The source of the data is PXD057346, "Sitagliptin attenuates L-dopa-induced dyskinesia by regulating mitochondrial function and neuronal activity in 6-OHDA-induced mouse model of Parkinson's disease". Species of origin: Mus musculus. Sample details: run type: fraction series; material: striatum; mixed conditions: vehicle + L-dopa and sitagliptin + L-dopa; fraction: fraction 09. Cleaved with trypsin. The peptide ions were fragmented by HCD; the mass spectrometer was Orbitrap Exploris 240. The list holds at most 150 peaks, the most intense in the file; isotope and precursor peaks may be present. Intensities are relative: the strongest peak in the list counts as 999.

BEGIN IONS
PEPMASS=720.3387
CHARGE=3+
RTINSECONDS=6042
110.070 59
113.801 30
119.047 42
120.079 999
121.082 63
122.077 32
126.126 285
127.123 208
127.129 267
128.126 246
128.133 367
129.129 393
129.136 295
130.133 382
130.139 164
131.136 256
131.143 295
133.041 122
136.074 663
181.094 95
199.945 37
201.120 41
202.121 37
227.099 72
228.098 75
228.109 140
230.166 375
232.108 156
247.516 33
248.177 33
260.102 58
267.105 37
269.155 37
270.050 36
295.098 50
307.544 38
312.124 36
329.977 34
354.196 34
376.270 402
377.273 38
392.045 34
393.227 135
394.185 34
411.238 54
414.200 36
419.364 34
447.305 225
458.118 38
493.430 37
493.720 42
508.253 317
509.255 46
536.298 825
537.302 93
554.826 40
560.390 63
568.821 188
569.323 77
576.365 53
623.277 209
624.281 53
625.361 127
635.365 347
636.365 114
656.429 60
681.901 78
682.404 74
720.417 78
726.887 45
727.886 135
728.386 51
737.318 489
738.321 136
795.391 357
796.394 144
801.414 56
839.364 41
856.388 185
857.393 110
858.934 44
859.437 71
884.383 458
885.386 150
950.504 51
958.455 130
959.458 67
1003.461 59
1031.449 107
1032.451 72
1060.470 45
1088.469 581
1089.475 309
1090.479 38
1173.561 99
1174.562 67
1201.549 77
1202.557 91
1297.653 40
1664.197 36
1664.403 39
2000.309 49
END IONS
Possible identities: {"(+229.16)-YN(+0.98)DNFFGLYC(+57.02)VC(+57.02)K(+229.16)": "99%"}
Formula: C93[13C]8H145N19[15N]2O27S2
Theoretical neutral mass: 2158.0269 Da
Bond coverage: 12 of 12
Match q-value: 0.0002
Species: Mus musculus
Measured neutral mass: 2157.994 Da
Fragment ions: 376.270: y1, 536.298: y2, 635.365: y3, 795.391: y4, 958.455: y5, 393.227: b1, 508.253: b2, 623.277: b3, 737.318: b4, 884.383: b5, 1031.449: b6, 1088.469: b7, 1201.549: b8, 856.388: a5, 1003.461: a6, 1060.470: a7, 1173.561: a8, 232.108: int(C(+57.02)V-CO), 260.102: int(C(+57.02)V), 120.079: immonium F, 133.041: immonium C(cam), 136.074: immonium Y, 230.166: tag ion, 126.126: reporter ion, 127.123: reporter ion, 127.129: reporter ion, 128.126: reporter ion, 128.133: reporter ion, 129.129: reporter ion, 129.136: reporter ion, 130.133: reporter ion, 130.139: reporter ion, 131.136: reporter ion, 131.143: reporter ion, 121.082: immonium F iso1, 377.273: y1 iso1, 509.255: b2 iso1, 537.302: y2 iso1, 624.281: b3 iso1, 636.365: y3 iso1, 738.321: b4 iso1, 796.394: y4 iso1, 857.393: a5 iso1, 885.386: b5 iso1, 959.458: y5 iso1, 1032.451: b6 iso1, 1089.475: b7 iso1, 1090.479: b7 iso2, 1174.562: a8 iso1, 1202.557: b8 iso1